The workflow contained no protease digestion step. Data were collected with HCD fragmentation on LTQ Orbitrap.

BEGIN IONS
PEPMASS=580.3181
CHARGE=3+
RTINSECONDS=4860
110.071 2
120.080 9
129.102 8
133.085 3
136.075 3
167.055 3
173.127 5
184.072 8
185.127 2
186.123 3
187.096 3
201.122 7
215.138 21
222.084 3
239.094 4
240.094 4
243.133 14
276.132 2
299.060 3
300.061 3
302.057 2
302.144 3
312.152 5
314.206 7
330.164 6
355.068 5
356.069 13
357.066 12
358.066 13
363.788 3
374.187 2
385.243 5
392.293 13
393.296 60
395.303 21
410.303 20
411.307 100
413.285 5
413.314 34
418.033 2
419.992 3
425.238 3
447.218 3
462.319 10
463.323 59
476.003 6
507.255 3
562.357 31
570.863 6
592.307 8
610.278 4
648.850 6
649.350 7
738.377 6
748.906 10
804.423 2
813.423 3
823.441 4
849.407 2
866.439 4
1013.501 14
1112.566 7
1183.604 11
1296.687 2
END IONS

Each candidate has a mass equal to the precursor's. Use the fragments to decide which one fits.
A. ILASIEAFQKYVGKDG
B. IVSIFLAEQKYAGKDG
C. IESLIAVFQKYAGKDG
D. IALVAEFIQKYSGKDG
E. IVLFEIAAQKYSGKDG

C
Compare the matched b and y ions: 3 for A, 5 for B, 15 for C, 2 for D and 1 for E.

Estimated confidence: very high, 99%
Marked peaks: [(120.080, "Imm-F"), (136.075, "Imm-Y"), (215.138, "a2"), (243.133, "b2"), (312.152, "b3-H2O"), (314.206, "int SLI"), (330.164, "b3"), (385.243, "int SLIA"), (425.238, "b4-H2O"), (447.218, "y5"), (507.255, "y9²⁺"), (592.307, "y11²⁺"), (610.278, "y6"), (648.850, "y12²⁺"), (649.350, "y12²⁺ M+1"), (738.377, "y7"), (748.906, "y14²⁺"), (804.423, "y15-H2O²⁺"), (813.423, "y15²⁺"), (823.441, "b15-H2O²⁺"), (849.407, "y8-NH3"), (866.439, "y8"), (1013.501, "y9"), (1112.566, "y10"), (1183.604, "y11"), (1296.687, "y12")]